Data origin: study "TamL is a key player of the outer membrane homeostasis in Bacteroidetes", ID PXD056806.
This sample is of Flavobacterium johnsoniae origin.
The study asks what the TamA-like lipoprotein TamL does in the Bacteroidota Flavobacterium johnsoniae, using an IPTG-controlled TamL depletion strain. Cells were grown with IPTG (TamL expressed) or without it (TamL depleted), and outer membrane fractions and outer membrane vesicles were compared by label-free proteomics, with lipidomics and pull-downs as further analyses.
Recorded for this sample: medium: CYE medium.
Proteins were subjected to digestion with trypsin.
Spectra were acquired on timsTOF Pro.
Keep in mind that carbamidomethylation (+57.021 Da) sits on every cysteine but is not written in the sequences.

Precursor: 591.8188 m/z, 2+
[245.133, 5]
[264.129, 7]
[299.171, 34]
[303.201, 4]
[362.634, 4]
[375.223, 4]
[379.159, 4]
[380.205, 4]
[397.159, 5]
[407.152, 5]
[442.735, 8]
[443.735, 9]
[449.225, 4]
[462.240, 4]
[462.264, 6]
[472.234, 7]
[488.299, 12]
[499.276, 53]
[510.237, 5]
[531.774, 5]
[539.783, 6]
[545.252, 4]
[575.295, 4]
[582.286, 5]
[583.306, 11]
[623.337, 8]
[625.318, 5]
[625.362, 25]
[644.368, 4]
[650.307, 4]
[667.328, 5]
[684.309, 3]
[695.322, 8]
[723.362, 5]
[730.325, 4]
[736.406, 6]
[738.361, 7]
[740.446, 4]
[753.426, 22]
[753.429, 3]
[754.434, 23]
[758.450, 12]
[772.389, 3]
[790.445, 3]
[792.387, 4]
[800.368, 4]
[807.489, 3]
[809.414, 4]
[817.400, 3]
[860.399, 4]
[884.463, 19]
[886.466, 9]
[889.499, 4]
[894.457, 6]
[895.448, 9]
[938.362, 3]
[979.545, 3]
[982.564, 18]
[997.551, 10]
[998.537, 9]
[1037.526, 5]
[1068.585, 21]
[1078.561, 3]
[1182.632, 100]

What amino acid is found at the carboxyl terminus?
Lysine, i.e. K.

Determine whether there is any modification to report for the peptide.
No, none.

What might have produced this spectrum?
NALMQHLLDK
Probability correct: 0.99

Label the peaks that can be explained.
{"y3": 375.223, "y4": 488.299, "y5": 625.362, "y6": 753.426, "y7": 884.463, "y7^2": 442.735, "y8": 997.551, "y8^2": 499.276, "y9": 1068.585, "b3": 299.171, "b6": 695.322, "y6-17": 736.406, "y8-18": 979.545, "a6": 667.328, "precursor-17^2": 583.306, "precursor": 1182.632}

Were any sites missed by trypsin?
No.

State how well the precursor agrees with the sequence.
Calculation gives m/z 591.8186, hence an error of +0.3 ppm.

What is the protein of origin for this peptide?
Transcriptional regulator (BKM63_09640, A0A1J7C886), residues 303 to 312; number of other genes with the same peptide: 1.

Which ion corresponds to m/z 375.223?
At m/z 375.223: y3, corresponding to the last 3 residues (LDK), charge 1+.